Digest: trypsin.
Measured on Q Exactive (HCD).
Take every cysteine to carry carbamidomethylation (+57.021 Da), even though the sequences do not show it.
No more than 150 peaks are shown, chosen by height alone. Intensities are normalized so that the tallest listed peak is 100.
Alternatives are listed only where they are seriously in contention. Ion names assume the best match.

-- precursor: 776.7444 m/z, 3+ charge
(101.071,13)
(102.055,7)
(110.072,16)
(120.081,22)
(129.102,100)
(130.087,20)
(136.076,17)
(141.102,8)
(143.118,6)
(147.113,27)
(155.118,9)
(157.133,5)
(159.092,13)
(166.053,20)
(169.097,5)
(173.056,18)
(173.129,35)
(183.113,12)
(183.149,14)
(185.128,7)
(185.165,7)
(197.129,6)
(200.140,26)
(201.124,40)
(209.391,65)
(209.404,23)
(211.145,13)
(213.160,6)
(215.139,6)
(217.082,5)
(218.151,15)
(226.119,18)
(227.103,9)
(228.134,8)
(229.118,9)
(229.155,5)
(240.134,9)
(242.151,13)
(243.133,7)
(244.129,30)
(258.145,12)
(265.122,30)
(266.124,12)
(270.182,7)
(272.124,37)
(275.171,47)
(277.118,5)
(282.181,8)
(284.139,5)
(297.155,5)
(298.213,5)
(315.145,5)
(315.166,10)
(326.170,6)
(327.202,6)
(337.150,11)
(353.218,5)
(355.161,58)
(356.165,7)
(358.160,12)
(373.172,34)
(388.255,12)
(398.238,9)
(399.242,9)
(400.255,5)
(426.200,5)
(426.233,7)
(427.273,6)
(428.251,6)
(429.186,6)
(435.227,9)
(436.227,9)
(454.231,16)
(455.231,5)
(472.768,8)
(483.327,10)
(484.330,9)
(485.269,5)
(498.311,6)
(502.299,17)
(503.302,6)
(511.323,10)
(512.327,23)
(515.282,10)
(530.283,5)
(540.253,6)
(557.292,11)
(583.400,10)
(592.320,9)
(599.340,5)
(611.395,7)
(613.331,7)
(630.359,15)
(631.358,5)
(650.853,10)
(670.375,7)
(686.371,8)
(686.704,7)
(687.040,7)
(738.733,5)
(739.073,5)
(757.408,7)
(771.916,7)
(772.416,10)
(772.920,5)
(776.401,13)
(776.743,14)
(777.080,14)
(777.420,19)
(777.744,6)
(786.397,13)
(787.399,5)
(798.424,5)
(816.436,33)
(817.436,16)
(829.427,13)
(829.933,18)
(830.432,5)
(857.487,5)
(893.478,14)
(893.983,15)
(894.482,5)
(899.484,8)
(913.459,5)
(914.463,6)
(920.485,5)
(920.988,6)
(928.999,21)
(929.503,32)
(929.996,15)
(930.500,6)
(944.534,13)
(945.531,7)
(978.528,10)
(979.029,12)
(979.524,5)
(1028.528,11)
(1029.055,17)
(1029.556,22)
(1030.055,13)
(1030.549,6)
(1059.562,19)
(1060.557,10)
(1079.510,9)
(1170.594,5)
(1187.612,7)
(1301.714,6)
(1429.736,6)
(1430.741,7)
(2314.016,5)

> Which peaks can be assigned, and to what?
y1 +K 147.113, y2 +A 218.151, y3 +G 275.171, y4 +I 388.255, y5 +N 502.299, y6 +Q 630.359, y7 +W 816.436, y8 +K 944.534, y8^2+ 472.768, y9 +D 1059.562, y9^2+ 530.283, y10 +Q 1187.612, y11^2+ +L 650.853, y12 +E 1429.736, y13^2+ +I 771.916, y14^2+ +D 829.427, y15^2+ +K 893.478, y16^2+ +A 928.999, y17^2+ +V 978.528, y18^2+ +T 1029.055, y18^3+ 686.371, b2 +DG 173.056, b3 +V 272.124, b4 +T 373.172, b8 786.397, b9 +I 899.484, b10 +E 1028.528, y1-H2O 129.102, y1-NH3 130.087, y2-H2O 200.140, y2-NH3 201.124, y3-NH3 258.145, y5-NH3 485.269, y6-NH3 613.331, y10-NH3 1170.594, y16-NH3^2+ 920.485, b4-H2O 355.161, b5-H2O 454.231, a3 244.129, p^3+ 776.743, internal-IE-CO 215.139, internal-NI 228.134, internal-DI 229.118, internal-LQ 242.151, internal-IE 243.133, internal-WQ 315.145, internal-AKD 315.166, internal-DIE 358.160, internal-TVAK 400.255, internal-AKDI 428.251, internal-WQN 429.186, Q immonium 101.071, E immonium 102.055, W immonium 159.092, b4-H2O iso1 356.165, b5-H2O iso1 455.231, y5 iso1 503.302, y6 iso1 631.358, y18^3+ iso1 686.704, y18^3+ iso2 687.040, y13^2+ iso1 772.416, y13^2+ iso2 772.920, p^3+ iso1 777.080, p^3+ iso2 777.420, b8 iso1 787.399, y7 iso1 817.436, y14^2+ iso1 829.933, y14^2+ iso2 830.432, y15^2+ iso1 893.983, y15^2+ iso2 894.482, y16-NH3^2+ iso1 920.988, y16^2+ iso1 929.503, y16^2+ iso2 929.996, y16^2+ iso3 930.500, y8 iso1 945.531, y17^2+ iso1 979.029, y17^2+ iso2 979.524, y18^2+ iso1 1029.556, y18^2+ iso2 1030.055, y18^2+ iso3 1030.549, y9 iso1 1060.557, y12 iso1 1430.741

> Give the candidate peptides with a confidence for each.
DGVTVAKDIELQDKWQNIGAK, probability 99%